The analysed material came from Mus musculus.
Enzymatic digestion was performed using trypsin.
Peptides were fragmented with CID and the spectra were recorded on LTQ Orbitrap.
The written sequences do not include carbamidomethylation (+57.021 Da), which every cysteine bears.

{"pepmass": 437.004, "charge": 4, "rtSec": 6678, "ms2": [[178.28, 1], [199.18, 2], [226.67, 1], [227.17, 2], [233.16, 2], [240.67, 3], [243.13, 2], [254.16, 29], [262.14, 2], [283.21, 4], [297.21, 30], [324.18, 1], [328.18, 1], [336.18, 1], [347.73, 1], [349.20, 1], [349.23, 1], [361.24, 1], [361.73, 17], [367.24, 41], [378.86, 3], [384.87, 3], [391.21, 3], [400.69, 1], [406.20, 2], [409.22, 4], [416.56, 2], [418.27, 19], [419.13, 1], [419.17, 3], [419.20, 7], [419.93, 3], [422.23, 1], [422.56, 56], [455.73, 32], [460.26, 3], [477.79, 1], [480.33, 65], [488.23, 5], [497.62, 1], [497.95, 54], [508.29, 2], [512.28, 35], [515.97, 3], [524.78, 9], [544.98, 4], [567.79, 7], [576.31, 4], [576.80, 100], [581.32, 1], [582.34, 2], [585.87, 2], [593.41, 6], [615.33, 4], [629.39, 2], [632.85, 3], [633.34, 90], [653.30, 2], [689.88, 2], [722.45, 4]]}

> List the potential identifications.
RPLILQ[+0.9840]LVHVSPEDK (prob. 0.99)

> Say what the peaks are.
{"199.18": "internal LI-CO", "227.17": "internal LI", "240.67": "b4^2+", "243.13": "internal LQ[+0.9840]", "254.16": "b2", "262.14": "y2", "297.21": "b5^2+", "349.23": "b3-H2O", "361.73": "b6^2+", "367.24": "b3", "384.87": "y10^3+", "406.20": "y7^2+", "418.27": "b7^2+", "419.93": "b11^3+", "422.56": "y11^3+", "455.73": "y8^2+", "460.26": "y12^3+", "480.33": "b4", "488.23": "y4", "497.95": "y13^3+", "512.28": "y9^2+", "567.79": "y10-H2O^2+", "576.80": "y10^2+", "582.34": "prec^3+", "585.87": "b10^2+", "593.41": "b5", "629.39": "b11^2+", "633.34": "y11^2+", "689.88": "y12^2+", "722.45": "b6"}

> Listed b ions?
b2, b3, b4, b5, b6, b7, b10 and b11.

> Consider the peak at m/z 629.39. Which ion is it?
m/z 629.39 = b11^2+; the first 11 residues (RPLILQLVHVS), charge 2+.

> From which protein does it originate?
Dynamin-1-like protein (Dnm1l, Q8K1M6), residues 61 to 75.

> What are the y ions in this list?
y2, y4, y7, y8, y9, y10, y11, y12 and y13.